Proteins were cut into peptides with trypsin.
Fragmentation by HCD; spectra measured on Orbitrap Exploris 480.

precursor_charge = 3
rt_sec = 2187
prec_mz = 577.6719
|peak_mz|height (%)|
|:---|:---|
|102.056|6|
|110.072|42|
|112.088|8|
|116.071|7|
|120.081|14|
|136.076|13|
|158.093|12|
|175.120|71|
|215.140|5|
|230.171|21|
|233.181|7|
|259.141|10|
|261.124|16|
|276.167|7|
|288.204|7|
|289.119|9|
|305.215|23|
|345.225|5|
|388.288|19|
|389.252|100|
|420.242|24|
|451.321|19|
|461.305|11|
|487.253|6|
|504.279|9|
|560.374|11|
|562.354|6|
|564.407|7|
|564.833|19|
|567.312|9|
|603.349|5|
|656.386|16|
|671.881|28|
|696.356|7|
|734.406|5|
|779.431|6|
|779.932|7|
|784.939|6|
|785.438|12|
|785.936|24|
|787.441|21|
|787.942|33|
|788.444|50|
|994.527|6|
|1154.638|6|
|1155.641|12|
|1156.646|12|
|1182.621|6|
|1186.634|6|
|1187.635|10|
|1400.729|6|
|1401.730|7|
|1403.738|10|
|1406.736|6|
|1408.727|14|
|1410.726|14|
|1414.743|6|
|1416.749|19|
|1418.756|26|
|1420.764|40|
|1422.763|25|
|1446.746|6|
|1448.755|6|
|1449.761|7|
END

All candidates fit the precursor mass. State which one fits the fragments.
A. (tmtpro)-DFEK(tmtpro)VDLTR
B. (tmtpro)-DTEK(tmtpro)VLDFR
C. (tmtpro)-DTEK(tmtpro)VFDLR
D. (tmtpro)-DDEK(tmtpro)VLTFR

Answer: A
b and y ions matched in the spectrum: 11 for A, 3 for B, 4 for C and 3 for D.

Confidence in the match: high, 99%
Annotated peaks: y1 +R at 175.120; y2 +T at 276.167; y3 +L at 389.252; y4 +D at 504.279; y5 +V at 603.349; y8^2+ +FEK(tmtpro) at 656.386; b1 +(tmtpro)-D at 420.242; b2 +F at 567.312; b3 +E at 696.356; b4^2+ +K(tmtpro) at 564.833; b6^2+ +VD at 671.881; y1-NH3 at 158.093; y2-NH3 at 259.141; y4-NH3 at 487.253; imm(E) at 102.056; imm(R-NH3) at 112.088; imm(F) at 120.081; whole tag at 305.215